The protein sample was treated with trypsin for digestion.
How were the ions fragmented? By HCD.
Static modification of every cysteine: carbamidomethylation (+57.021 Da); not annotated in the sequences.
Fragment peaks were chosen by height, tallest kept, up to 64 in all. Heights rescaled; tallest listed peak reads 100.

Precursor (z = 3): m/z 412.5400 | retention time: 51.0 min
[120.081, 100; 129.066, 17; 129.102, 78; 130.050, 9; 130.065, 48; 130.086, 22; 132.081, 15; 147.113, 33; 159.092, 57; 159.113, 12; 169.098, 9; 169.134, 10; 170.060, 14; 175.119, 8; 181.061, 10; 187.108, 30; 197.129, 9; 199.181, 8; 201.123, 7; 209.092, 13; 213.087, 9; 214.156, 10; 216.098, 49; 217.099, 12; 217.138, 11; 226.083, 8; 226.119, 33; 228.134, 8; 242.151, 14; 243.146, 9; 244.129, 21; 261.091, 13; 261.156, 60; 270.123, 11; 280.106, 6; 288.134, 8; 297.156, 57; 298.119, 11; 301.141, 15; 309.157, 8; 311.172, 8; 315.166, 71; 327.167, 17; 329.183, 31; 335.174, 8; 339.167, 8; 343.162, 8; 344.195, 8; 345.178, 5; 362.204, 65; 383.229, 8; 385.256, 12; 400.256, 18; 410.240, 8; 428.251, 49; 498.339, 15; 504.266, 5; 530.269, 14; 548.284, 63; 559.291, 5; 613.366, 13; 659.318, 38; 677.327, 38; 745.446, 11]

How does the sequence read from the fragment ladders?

The uncharged mass of the precursor at m/z 412.5400 (3+) is 1234.598 Da.

From the C-terminus, the y series, with water plus one proton (19.018) as its origin:
y1 147.113: +128.095 = K
y2 261.156: +114.043 = N
y3 362.204: +101.048 = T
y4 548.284: +186.080 = W
y5 677.327: +129.043 = E
The gap from the last y ion to the whole peptide (MH+) is 558.28, which corresponds to a stretch of undetermined residues

Reading the b ions from the N-terminus, with a proton (1.007) as the start:
b2 187.108: +186.101 = a mass that would fit S + V
b3 315.166: +128.058 = Q
b4 428.251: +113.085 = L/I
b5 559.291: +131.040 = M

Reading, N- to C-terminus: <186.101>QLMEWTNK (unresolved stretches are given as masses). L stands for leucine or isoleucine, which have the same mass.

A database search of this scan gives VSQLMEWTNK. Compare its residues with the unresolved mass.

186.101: VS, 186.100 by calculation
Whole peptide: calculated 1234.602 Da, measured 1234.598.

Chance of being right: 99%
Assigned peaks: y1-H2O 129.102, y1-NH3 130.086, y1 147.113, imm(W) 159.092, a2 159.113, b2-H2O 169.098, b2 187.108, internal QL-CO 214.156, internal SQ 216.098, internal QL 242.151, y2-H2O 243.146, y2-NH3 244.129, internal ME 261.091, y2 261.156, internal WT-H2O 270.123, internal WT 288.134, b3-H2O 297.156, internal SQL-H2O 311.172, b3 315.166, internal SQL 329.183, y5 2+ 339.167, y3-H2O 344.195, y3-NH3 345.178, y3 362.204, a4 400.256, b4-H2O 410.240, b4 428.251, y4-H2O 530.269, y4 548.284, b5 559.291, y5-H2O 659.318, y5 677.327